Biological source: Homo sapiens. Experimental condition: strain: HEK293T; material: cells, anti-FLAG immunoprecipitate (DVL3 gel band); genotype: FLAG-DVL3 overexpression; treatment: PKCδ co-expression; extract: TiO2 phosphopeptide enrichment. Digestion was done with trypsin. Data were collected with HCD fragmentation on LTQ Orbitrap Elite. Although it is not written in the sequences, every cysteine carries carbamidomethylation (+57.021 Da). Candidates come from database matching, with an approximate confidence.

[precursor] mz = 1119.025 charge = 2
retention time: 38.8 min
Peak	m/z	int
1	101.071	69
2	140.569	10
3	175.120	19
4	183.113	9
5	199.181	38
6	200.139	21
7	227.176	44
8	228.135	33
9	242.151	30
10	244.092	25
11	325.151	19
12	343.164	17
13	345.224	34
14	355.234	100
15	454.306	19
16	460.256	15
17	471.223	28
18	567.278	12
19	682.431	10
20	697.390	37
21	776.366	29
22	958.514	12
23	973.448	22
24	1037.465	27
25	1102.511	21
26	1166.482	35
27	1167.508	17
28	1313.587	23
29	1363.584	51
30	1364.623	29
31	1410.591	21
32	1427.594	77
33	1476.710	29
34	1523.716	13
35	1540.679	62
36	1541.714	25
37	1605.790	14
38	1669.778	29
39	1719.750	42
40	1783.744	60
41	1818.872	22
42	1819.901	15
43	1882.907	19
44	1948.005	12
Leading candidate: LLQVNEINFENM(+15.99)SNDDAVR (99%)
Elemental formula: C93H149N27O35S
Calculated mass: 2236.0430 Da
Explained intensity: 64%
Bonds covered: 10 of 18
Residues whose order the peaks leave open: N5-E6, N8-F9, E10-M12, S13-D15, A17-V18
Ion assignments:
355.234,b3
1427.594,y12
101.071,imm Q
1540.679,y13
1783.744,y15
227.176,b2
199.181,a2
697.390,b6
1166.482,y10
345.224,y3
228.135,int. QV
242.151,int. LQ
776.366,y7
471.223,int. QVNE
244.092,int. NE
1410.591,y12-NH3
200.139,int. QV-CO
325.151,int. VNE-H2O
175.120,y1
454.306,b4
343.164,int. VNE
460.256,y4